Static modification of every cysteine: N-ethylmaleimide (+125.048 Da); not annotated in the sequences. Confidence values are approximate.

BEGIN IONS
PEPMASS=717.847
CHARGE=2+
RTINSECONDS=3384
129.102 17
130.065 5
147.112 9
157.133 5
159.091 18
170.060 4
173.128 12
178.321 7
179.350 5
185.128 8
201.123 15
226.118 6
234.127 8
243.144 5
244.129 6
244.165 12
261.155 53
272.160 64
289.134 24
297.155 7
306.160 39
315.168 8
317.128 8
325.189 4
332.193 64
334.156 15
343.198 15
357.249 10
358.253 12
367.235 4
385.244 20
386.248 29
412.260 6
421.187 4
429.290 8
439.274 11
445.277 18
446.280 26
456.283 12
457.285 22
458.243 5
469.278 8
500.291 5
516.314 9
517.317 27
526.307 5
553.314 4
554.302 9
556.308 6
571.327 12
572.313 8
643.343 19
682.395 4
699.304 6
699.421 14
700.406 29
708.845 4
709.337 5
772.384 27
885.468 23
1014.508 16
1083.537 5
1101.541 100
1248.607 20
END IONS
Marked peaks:
m/z 129.102: y1-H2O
m/z 147.112: y1
m/z 159.091: W immonium
m/z 226.118: internal GPA
m/z 244.165: y2
m/z 306.160: a2
m/z 334.156: b2
m/z 412.260: y4
m/z 421.187: b3
m/z 469.278: y5
m/z 556.308: y6
m/z 643.343: y7
m/z 708.845: precursor-H2O++
m/z 709.337: precursor-NH3++
m/z 772.384: y8
m/z 885.468: y9
m/z 1014.508: y10
m/z 1083.537: y11-H2O
m/z 1101.541: y11
m/z 1248.607: y12
ID: WFSQ[+0.9840]LESSGPAPK
Probability correct: 99%
Mods: deamidation on Q4
Monoisotopic mass: 1433.6827 Da

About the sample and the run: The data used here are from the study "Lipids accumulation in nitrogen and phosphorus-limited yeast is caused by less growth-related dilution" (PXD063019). Organisms in this study: Yarrowia lipolytica and Rhodotorula toruloides. Digestion protease: trypsin. MS/MS fragmentation: HCD.